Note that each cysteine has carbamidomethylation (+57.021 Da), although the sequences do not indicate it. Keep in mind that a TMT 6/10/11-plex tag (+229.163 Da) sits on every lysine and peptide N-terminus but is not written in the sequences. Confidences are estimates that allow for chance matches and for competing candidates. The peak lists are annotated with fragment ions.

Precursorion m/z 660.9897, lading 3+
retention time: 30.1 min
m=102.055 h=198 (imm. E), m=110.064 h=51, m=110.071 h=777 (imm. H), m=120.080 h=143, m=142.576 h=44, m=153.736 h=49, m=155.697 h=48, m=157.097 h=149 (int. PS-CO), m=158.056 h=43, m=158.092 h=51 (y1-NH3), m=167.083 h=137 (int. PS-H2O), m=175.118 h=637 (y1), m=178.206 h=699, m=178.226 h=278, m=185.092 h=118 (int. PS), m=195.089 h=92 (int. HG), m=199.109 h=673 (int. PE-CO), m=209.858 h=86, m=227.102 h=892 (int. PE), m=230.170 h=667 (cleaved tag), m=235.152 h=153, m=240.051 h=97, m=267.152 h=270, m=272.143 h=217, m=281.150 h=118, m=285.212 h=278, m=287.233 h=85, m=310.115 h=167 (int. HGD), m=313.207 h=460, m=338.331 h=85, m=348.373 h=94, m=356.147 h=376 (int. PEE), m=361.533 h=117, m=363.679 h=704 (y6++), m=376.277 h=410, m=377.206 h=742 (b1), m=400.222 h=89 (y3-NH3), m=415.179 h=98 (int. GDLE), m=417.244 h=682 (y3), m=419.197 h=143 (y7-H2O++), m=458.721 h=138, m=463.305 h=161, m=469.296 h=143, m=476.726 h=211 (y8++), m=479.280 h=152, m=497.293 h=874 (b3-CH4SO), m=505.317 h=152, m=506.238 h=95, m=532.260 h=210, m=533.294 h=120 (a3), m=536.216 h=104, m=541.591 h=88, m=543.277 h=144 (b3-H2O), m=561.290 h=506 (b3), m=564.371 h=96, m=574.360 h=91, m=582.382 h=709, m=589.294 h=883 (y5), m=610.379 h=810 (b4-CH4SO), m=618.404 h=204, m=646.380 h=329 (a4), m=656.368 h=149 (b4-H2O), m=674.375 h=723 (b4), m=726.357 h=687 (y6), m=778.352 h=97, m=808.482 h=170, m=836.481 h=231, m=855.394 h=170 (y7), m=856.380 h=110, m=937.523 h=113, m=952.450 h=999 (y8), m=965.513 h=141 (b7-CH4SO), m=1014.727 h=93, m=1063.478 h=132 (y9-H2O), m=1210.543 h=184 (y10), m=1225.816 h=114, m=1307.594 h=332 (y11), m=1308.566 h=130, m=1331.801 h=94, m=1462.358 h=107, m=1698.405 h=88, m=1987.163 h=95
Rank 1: M[Oxidation]PSIPEEPEHGDLER
Probability correct: 99%
Chemical formula: C81[13C]4H134N21[15N]O30S; Theoretical neutral mass: 1979.9461 Da; Bond coverage: 10 of 14; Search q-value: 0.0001; From protein: Striated muscle-specific serine/threonine-protein kinase (Speg, Q62407); Protein's organism: Mus musculus; Measured neutral mass: 1979.947 Da

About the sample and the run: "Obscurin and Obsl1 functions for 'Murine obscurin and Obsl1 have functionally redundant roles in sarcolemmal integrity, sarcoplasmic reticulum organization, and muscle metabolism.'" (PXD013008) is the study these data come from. In terms of species, the sample is from Mus musculus. Recorded for this sample: run type: fraction series; material: tibialis anterior muscle. Protease for the digest: trypsin. These are HCD spectra acquired on LTQ Orbitrap Elite.